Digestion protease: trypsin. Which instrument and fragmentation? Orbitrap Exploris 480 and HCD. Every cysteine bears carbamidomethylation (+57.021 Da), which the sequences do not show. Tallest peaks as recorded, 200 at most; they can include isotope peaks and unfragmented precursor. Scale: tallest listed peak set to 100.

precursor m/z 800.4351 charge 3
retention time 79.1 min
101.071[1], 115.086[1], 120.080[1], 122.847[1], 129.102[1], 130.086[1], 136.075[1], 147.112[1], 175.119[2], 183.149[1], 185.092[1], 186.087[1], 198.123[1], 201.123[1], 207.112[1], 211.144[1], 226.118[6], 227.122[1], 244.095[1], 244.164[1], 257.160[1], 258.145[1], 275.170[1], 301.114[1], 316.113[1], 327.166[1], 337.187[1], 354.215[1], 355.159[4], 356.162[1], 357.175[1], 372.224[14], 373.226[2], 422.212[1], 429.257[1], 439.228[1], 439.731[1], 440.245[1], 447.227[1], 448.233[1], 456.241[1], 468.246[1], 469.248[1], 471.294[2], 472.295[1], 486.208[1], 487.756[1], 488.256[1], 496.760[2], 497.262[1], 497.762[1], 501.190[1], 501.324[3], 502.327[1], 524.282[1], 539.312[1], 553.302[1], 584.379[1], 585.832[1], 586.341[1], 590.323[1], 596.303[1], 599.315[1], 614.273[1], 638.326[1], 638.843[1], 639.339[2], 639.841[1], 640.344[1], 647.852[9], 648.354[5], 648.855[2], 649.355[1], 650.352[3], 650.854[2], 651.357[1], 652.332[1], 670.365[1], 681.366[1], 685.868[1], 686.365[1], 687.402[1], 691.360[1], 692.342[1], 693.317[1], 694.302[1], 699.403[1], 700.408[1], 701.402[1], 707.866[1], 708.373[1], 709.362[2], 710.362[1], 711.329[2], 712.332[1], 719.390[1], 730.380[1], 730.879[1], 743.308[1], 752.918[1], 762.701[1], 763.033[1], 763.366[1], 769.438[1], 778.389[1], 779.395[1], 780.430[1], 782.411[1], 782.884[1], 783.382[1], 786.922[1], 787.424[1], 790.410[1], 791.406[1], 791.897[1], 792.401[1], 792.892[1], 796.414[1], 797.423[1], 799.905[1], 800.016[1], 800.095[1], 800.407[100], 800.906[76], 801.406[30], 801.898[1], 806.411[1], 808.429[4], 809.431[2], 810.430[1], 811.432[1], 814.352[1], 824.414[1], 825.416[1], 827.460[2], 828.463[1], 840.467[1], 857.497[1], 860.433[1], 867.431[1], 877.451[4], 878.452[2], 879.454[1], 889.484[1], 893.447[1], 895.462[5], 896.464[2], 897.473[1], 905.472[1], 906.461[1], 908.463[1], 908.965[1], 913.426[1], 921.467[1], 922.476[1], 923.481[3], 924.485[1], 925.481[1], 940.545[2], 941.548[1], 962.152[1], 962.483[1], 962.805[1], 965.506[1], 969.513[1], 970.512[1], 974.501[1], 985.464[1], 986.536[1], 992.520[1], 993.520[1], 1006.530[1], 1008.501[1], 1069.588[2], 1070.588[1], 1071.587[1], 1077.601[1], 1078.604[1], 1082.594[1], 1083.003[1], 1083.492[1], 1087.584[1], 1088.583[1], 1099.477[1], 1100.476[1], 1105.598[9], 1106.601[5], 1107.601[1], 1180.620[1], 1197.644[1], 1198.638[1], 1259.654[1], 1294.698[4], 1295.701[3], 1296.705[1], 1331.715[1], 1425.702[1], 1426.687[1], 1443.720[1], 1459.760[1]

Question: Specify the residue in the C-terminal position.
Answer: K = lysine.

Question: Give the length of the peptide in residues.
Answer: Peptide length = 22 residues.

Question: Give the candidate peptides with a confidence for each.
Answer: VSTVHNAVSPLPQEIQDIVPQK
Reliability: high

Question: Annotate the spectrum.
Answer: 101.071: imm(Q) | 129.102: y1-H2O | 130.086: y1-NH3 | 147.112: y1 | 183.149: int. PL-CO | 185.092: int. SP | 186.087: int. NA | 198.123: int. PQ-CO | 201.123: int. TV | 211.144: int. PL | 226.118: int. PQ | 227.122: int. PQ M+1 | 244.095: int. QD | 257.160: y2-H2O | 258.145: y2-NH3 | 275.170: y2 | 354.215: y3-H2O | 355.159: int. PQE | 356.162: int. PQE M+1 | 357.175: int. IQD | 372.224: y3 | 373.226: y3 M+1 | 422.212: int. VHNA | 439.228: b9-H2O^2 | 439.731: b9-H2O^2 M+1 | 448.233: b9^2 | 468.246: int. LPQE | 469.248: int. LPQE M+1 | 471.294: y4 | 472.295: y4 M+1 | 487.756: b10-H2O^2 | 488.256: b10-H2O^2 M+1 | 496.760: b10^2 | 497.262: b10^2 M+1 | 497.762: b10^2 M+2 | 524.282: b5 | 553.302: b11^2 | 584.379: y5 | 590.323: y10-H2O^2 | 596.303: int. PQEIQ | 638.326: b6 | 638.843: y11-H2O^2 | 639.339: y11-NH3^2 | 639.841: y11-NH3^2 M+1 | 640.344: y11-NH3^2 M+2 | 647.852: y11^2 | 648.354: y11^2 M+1 | 648.855: y11^2 M+2 | 649.355: y11^2 M+3 | 681.366: a7 | 699.403: y6 | 700.408: y6 M+1 | 709.362: b7 | 710.362: b7 M+1 | 711.329: int. PQEIQD | 712.332: int. PQEIQD M+1 | 730.380: b14^2 | 730.879: b14^2 M+1 | 752.918: y13^2 | 780.430: a8 | 786.922: b15^2 | 787.424: b15^2 M+1 | 791.406: b8-NH3 | 808.429: b8 | 809.431: b8 M+1 | 810.430: b8 M+2 | 811.432: b8 M+3 | 827.460: y7 | 828.463: y7 M+1 | 877.451: b9-H2O | 878.452: b9-H2O M+1 | 879.454: b9-H2O M+2 | 895.462: b9 | 896.464: b9 M+1 | 897.473: b9 M+2 | 908.463: b17^2 | 908.965: b17^2 M+1 | 940.545: y8 | 941.548: y8 M+1 | 974.501: b10-H2O | 992.520: b10 | 993.520: b10 M+1 | 1069.588: y9 | 1070.588: y9 M+1 | 1071.587: y9 M+2 | 1077.601: a11 | 1078.604: a11 M+1 | 1087.584: b11-H2O | 1088.583: b11-H2O M+1 | 1105.598: b11 | 1106.601: b11 M+1 | 1107.601: b11 M+2 | 1180.620: y10-NH3 | 1197.644: y10 | 1198.638: y10 M+1 | 1294.698: y11 | 1295.701: y11 M+1 | 1296.705: y11 M+2 | 1459.760: b14

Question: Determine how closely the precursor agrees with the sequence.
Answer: The expected m/z is 800.4358, making the error -0.9 ppm.

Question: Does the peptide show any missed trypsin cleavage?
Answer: None present.